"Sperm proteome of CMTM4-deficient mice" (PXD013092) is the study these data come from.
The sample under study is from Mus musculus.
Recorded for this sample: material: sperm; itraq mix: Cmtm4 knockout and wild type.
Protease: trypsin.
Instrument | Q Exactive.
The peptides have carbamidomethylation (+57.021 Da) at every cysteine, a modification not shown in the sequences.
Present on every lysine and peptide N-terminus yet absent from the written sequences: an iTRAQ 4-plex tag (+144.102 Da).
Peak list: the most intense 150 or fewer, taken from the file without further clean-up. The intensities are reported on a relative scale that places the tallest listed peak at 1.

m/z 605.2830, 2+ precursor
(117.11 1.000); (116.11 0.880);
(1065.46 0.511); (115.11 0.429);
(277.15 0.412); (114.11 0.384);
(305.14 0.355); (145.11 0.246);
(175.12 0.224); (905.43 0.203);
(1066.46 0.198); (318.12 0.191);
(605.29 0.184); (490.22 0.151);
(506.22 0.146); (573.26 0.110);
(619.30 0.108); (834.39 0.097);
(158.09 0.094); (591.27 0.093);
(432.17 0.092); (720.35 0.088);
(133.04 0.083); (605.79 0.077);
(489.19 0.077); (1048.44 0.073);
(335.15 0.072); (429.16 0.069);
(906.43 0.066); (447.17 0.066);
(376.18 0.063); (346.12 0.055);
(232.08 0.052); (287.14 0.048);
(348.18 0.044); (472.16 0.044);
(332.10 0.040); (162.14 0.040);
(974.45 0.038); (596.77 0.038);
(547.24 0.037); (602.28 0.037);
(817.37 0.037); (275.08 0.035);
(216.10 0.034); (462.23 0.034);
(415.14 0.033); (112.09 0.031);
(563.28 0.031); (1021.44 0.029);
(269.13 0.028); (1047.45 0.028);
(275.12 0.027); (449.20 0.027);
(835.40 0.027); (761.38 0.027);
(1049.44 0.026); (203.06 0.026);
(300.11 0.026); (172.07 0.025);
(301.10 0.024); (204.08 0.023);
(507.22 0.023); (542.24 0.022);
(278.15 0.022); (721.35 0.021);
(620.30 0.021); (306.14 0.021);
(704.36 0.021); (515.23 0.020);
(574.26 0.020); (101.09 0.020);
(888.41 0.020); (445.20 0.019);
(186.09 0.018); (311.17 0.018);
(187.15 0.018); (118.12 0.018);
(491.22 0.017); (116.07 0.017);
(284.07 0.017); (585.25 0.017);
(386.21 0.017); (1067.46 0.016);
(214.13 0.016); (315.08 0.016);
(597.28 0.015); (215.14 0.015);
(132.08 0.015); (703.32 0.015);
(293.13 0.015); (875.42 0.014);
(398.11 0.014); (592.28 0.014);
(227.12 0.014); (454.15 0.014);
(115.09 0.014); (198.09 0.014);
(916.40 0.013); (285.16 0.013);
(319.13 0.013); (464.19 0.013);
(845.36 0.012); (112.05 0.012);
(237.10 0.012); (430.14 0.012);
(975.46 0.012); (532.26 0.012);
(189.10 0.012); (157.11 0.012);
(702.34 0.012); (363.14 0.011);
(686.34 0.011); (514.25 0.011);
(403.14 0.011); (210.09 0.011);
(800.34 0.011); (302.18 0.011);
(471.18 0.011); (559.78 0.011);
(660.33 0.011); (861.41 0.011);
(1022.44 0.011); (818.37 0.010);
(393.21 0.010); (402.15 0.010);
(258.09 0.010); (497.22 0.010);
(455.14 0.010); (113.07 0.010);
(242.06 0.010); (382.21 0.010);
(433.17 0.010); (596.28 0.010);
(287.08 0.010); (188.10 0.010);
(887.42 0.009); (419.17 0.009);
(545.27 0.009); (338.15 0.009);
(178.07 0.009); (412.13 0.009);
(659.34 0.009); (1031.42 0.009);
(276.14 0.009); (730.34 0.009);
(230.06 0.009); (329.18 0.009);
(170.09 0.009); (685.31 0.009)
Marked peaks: {"175.12": "y1", "335.15": "y2", "449.20": "y3", "506.22": "y4", "619.30": "y5", "720.35": "y6", "834.39": "y7", "905.43": "y8", "305.14": "b1", "376.18": "b2", "490.22": "b3", "591.27": "b4", "704.36": "b5", "761.38": "b6", "875.42": "b7", "157.11": "y1-H2O", "158.09": "y1-NH3", "318.12": "y2-NH3", "432.17": "y3-NH3", "489.19": "y4-NH3", "602.28": "y5-NH3", "702.34": "y6-H2O", "703.32": "y6-NH3", "817.37": "y7-NH3", "887.42": "y8-H2O", "888.41": "y8-NH3", "573.26": "b4-H2O", "686.34": "b5-H2O", "277.15": "a1", "348.18": "a2", "462.23": "a3", "563.28": "a4", "596.28": "p-H2O++", "596.77": "p-NH3++", "605.29": "p++", "172.07": "int GN", "186.09": "int AN", "187.15": "int TL-CO", "188.10": "int NT-CO", "198.09": "int NT-H2O", "215.14": "int TL", "216.10": "int NT", "269.13": "int ANT-H2O", "275.08": "int NC", "285.16": "int LGN", "287.14": "int ANT", "311.17": "int NTL-H2O", "329.18": "int NTL", "332.10": "int GNC", "386.21": "int NTLG", "112.09": "imm(R-NH3)", "133.04": "imm(C(cam))", "145.11": "cleaved tag", "114.11": "tag reporter", "115.11": "tag reporter", "116.11": "tag reporter", "117.11": "tag reporter", "118.12": "tag reporter 13C", "278.15": "a1 13C", "306.14": "b1 13C", "319.13": "y2-NH3 13C", "433.17": "y3-NH3 13C", "491.22": "b3 13C", "507.22": "y4 13C", "574.26": "b4-H2O 13C", "592.28": "b4 13C", "597.28": "p-NH3++ 13C", "605.79": "p++ 13C", "620.30": "y5 13C", "721.35": "y6 13C", "818.37": "y7-NH3 13C", "835.40": "y7 13C", "906.43": "y8 13C"}
Candidates:
1. CANTLGNCR (prob. 0.99)
PTMs: only the fixed ones
Calculated mass: 1208.5512 Da
Precursor mass error: +0.2 ppm
Bonds covered: 8 of 8
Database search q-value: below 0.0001
Protein's organism: Mus musculus
Neutral mass: 1208.551 Da
Stretches of unproven order: none